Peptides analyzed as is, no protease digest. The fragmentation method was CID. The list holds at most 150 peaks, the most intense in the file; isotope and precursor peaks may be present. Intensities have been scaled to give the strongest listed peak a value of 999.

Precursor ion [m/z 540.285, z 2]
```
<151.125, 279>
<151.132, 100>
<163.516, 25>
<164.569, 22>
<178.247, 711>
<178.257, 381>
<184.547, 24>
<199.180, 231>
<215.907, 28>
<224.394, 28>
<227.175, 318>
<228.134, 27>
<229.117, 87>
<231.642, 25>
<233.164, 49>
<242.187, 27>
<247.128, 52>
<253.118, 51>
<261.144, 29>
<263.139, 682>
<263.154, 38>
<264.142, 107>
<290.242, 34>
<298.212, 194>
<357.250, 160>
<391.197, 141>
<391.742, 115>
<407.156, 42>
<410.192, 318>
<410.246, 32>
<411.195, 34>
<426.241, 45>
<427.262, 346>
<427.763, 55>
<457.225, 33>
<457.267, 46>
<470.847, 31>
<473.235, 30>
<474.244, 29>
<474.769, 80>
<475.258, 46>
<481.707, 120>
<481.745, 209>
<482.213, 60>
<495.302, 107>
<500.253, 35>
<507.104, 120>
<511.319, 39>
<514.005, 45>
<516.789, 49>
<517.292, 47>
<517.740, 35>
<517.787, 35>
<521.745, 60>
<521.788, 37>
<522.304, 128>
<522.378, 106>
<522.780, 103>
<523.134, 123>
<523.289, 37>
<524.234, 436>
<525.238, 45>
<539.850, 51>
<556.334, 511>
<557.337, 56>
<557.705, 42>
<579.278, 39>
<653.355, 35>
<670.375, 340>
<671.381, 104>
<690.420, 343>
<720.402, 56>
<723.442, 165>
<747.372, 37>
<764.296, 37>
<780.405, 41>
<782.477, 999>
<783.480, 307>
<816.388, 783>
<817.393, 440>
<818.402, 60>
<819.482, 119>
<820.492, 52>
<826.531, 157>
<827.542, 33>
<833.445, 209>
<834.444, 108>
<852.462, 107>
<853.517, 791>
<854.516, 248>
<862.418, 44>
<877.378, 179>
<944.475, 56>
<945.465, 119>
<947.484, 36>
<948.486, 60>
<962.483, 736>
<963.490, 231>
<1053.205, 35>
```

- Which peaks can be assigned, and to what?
  247.128,y2 +EV
410.192,y3 +Y
524.234,y4 +N
227.175,b2 +IL
457.267,b4 +TE
556.334,b5 +V
670.375,b6 +N
833.445,b7 +Y
962.483,b8 +E
229.117,y2-H2O
653.355,b6-NH3
944.475,b8-H2O
199.180,a2
407.156,NYE internal
411.195,y3 isotope
525.238,y4 isotope
557.337,b5 isotope
671.381,b6 isotope
834.444,b7 isotope
963.490,b8 isotope

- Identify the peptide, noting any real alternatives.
  #1 ILTEVNYEV	99%